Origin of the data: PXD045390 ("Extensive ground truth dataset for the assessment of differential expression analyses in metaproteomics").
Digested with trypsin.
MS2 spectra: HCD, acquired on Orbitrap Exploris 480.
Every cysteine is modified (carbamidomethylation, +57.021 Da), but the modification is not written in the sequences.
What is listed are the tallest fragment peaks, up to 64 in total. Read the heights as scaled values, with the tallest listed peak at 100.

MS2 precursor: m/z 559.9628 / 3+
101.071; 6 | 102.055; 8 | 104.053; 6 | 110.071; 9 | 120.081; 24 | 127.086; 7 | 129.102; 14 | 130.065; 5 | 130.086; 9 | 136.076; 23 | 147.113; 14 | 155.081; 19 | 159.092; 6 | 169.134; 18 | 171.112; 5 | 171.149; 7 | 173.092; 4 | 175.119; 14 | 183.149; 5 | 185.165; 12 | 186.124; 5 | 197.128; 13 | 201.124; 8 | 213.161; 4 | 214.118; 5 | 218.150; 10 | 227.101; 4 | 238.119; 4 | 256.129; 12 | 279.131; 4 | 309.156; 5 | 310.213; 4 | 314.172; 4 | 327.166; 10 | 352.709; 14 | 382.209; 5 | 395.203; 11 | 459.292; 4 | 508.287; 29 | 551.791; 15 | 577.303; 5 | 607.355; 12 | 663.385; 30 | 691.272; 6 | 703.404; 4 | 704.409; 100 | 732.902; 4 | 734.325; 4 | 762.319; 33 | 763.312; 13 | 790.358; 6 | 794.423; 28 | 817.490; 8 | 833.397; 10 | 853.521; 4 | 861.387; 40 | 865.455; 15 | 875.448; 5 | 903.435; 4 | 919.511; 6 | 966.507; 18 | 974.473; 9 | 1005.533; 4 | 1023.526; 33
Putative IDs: {"AGHFYDAVLPVLGYR": "99%"}
Mods: none
Chemical formula: C80H116N20O20
Precursor mass error: -0.5 ppm
Matched intensity: 51%
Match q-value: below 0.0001
Measured neutral mass: 1676.867 Da
Identified fragments:
101.071; 6 <a2> | 102.055; 8 <none> | 104.053; 6 <none> | 110.071; 9 <immonium H> | 120.081; 24 <immonium F> | 127.086; 7 <none> | 129.102; 14 <none> | 130.065; 5 <none> | 130.086; 9 <none> | 136.076; 23 <immonium Y> | 147.113; 14 <none> | 155.081; 19 <none> | 159.092; 6 <none> | 169.134; 18 <PV-CO internal> | 171.112; 5 <AV internal> | 171.149; 7 <none> | 173.092; 4 <none> | 175.119; 14 <y1> | 183.149; 5 <none> | 185.165; 12 <VL-CO internal> | 186.124; 5 <none> | 197.128; 13 <PV internal> | 201.124; 8 <none> | 213.161; 4 <VL internal> | 214.118; 5 <none> | 218.150; 10 <none> | 227.101; 4 <none> | 238.119; 4 <none> | 256.129; 12 <none> | 279.131; 4 <none> | 309.156; 5 <none> | 310.213; 4 <VLP internal> | 314.172; 4 <none> | 327.166; 10 <none> | 352.709; 14 <y6^2> | 382.209; 5 <none> | 395.203; 11 <y3> | 459.292; 4 <none> | 508.287; 29 <y4> | 551.791; 15 <none> | 577.303; 5 <none> | 607.355; 12 <y5> | 663.385; 30 <none> | 691.272; 6 <none> | 703.404; 4 <none> | 704.409; 100 <y6> | 732.902; 4 <none> | 734.325; 4 <a7> | 762.319; 33 <b7> | 763.312; 13 <none> | 790.358; 6 <none> | 794.423; 28 <none> | 817.490; 8 <y7> | 833.397; 10 <a8> | 853.521; 4 <none> | 861.387; 40 <b8> | 865.455; 15 <none> | 875.448; 5 <none> | 903.435; 4 <none> | 919.511; 6 <none> | 966.507; 18 <none> | 974.473; 9 <b9> | 1005.533; 4 <none> | 1023.526; 33 <none>